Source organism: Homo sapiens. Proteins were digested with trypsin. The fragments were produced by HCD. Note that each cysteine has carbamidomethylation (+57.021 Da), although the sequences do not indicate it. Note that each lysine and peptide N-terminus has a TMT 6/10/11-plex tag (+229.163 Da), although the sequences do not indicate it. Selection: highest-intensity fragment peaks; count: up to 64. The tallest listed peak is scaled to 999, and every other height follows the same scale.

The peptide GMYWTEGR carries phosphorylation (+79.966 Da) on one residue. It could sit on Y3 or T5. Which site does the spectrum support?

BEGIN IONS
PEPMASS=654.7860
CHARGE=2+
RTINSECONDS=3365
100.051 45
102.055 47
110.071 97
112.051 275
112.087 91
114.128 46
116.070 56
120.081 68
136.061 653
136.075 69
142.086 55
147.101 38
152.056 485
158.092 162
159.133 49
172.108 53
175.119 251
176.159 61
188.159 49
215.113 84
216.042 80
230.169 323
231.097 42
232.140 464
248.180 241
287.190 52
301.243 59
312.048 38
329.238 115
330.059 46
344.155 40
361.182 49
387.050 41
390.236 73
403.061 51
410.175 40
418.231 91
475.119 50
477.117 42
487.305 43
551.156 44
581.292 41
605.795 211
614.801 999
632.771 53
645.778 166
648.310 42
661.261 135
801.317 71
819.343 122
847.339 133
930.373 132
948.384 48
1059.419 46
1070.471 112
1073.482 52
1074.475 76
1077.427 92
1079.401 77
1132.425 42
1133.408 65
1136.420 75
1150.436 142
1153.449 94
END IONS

Modification at Y3 explains y5 at 648.310, b3 at 661.261 and b4 at 847.339; modification at T5 does not. Result: site Y3, GMY(+79.97)WTEGR.

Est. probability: 0.99
Marked peaks: 232.140 = y2 | 230.169 = tag ion | 175.119 = y1 | 605.795 = p-H3PO4²⁺ | 645.778 = p-H2O²⁺ | 158.092 = y1-NH3 | 661.261 = b3 | 847.339 = b4 | 930.373 = b5-H2O | 819.343 = a4 | 1077.427 = b6 | 418.231 = b2 | 112.087 = immonium R-NH3 | 215.113 = y2-NH3 | 216.042 = immonium Y(ph) | 390.236 = a2 | 136.075 = immonium Y | 287.190 = b1 | 361.182 = y3 | 948.384 = b5 | 102.055 = immonium E | 1059.419 = b6-H2O | 648.310 = y5 | 344.155 = y3-NH3